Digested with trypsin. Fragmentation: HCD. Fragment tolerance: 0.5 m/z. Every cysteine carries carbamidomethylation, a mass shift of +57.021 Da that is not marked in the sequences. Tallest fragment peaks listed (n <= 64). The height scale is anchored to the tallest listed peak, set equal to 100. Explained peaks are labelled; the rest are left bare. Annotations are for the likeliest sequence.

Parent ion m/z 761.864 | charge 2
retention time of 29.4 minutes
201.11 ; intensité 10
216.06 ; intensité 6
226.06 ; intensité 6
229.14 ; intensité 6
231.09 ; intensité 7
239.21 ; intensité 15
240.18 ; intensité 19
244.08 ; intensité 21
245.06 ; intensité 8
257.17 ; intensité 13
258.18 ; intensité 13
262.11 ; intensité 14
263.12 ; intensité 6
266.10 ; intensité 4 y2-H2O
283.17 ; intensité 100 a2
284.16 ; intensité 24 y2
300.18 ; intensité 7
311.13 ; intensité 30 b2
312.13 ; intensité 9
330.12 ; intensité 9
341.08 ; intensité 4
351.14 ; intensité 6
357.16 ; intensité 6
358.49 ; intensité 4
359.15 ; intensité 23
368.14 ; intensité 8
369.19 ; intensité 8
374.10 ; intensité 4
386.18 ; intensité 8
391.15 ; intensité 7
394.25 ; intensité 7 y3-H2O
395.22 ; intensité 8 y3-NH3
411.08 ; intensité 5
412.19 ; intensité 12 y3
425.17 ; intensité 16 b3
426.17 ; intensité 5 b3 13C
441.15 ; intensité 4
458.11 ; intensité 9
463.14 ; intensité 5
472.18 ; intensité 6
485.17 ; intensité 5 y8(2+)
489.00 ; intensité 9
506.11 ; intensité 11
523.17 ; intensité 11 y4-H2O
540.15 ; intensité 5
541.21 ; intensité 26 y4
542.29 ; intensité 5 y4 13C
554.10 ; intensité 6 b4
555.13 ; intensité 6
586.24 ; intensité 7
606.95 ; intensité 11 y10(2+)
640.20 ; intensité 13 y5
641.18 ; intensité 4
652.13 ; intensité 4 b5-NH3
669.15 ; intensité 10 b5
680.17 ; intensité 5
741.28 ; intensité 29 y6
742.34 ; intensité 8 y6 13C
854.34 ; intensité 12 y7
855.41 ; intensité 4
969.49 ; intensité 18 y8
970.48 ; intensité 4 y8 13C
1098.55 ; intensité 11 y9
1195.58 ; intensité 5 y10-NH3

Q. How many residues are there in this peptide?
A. 12 amino acid residues.

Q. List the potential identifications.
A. YFNEDITVEQKH
ID confidence: 99%